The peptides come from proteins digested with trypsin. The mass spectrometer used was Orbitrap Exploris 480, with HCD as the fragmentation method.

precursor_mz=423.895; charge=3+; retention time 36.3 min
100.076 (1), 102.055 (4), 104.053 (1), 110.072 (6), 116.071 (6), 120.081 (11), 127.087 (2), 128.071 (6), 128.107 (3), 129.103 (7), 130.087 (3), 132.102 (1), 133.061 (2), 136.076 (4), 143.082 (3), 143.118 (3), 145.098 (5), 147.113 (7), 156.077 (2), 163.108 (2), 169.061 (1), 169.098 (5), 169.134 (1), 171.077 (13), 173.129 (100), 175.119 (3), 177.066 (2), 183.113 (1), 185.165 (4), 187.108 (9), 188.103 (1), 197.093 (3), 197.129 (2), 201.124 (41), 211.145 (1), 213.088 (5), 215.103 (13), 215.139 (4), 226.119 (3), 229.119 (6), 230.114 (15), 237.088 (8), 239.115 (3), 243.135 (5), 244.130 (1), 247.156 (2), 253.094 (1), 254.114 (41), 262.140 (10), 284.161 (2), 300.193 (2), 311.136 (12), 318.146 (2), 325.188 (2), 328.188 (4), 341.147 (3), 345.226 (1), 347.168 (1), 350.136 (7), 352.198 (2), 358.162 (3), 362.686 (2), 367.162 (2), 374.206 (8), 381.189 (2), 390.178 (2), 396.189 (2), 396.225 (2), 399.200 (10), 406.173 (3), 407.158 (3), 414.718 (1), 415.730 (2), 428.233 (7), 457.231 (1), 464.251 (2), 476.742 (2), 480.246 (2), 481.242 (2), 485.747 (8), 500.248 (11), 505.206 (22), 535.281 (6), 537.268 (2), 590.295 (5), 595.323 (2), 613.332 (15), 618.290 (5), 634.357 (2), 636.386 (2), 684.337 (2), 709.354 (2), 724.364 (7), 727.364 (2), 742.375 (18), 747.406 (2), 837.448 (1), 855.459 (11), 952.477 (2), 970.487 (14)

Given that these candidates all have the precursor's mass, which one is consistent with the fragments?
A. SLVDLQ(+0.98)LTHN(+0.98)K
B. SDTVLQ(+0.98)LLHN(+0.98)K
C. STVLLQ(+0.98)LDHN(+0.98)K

The peptide is SLVDLQ(+0.98)LTHN(+0.98)K (A).

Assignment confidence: 0.99
Fragment assignments:
ion	m/z
y1+	147.11
y2+	262.14
y3+	399.20
y4+	500.25
y5+	613.33
y6+	742.38
y7+	855.46
y7++	428.23
y8+	970.49
y8++	485.75
y9++	535.28
b2+	201.12
b3+	300.19
y1-H2O+	129.10
y1-NH3+	130.09
y2-H2O+	244.13
y3-H2O+	381.19
y5-H2O+	595.32
y6-H2O+	724.36
y6-H2O++	362.69
y7-H2O+	837.45
y8-H2O+	952.48
y8-H2O++	476.74
b2-H2O+	183.11
a2+	173.13
int VD-CO	187.11
int LT-H2O	197.13
int VD	215.10
int LT	215.14
int DL	229.12
int TH	239.12
int LQ(+0.98)	243.14
int HN(+0.98)	253.09
int LVD	328.19
int LTH	352.20
int DLQ(+0.98)	358.16
int VDLQ(+0.98)	457.23
int Q(+0.98)LTH	481.24
imm. H	110.07